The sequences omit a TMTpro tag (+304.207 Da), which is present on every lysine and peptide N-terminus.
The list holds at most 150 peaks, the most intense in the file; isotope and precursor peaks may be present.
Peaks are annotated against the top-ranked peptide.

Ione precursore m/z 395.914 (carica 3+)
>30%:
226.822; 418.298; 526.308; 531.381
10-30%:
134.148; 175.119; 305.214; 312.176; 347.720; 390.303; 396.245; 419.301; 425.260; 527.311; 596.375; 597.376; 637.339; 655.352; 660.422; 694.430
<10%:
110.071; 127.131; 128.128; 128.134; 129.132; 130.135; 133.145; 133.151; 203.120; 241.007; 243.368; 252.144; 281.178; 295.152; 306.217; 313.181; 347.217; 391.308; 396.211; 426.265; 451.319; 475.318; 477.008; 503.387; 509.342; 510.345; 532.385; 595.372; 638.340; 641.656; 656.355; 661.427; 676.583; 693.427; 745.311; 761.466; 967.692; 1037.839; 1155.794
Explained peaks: y1 +R = 175.119; y2 +H = 312.176; y3 +L = 425.260; y4 +T = 526.308; y5 +E = 655.352; b1 +L = 418.298; b2 +I = 531.381; b3 +E = 660.422; b4 +T = 761.466; y2-NH3 = 295.152; y5-H2O = 637.339; a1 = 390.303; a2 = 503.387; immonium H = 110.071; cleaved tag = 305.214; reporter = 127.131; reporter = 128.128; reporter = 128.134; reporter = 129.132; reporter = 130.135; reporter = 133.145; reporter = 133.151; reporter = 134.148; cleaved tag iso1 = 306.217; y2 iso1 = 313.181; a1 iso1 = 391.308; b1 iso1 = 419.301; y3 iso1 = 426.265; y4 iso1 = 527.311; b2 iso1 = 532.385; y5-H2O iso1 = 638.340; y5 iso1 = 656.355; b3 iso1 = 661.427
Likeliest peptide: LIETLHR [0.99]
Chemical formula: C47[13C]7H93N13[15N]2O14
Bonds covered: 6 of 6
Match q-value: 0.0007
Protein: Sensory/regulatory protein RpfC (Bd3528, Q6MHL3)
Species: Bdellovibrio bacteriovorus
Observed mass: 1184.720 Da
Residues whose order the peaks leave open: none

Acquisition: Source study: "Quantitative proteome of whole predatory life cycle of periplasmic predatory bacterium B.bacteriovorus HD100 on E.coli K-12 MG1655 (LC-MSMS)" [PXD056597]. Origin (species): Bdellovibrio bacteriovorus HD100. The sample: strain: HD100 and K-12 MG1655; material: cell pellet; genotype: wild type; medium: Ca/HEPES buffer. The protease used was trypsin. Spectrometer: Orbitrap Fusion Lumos.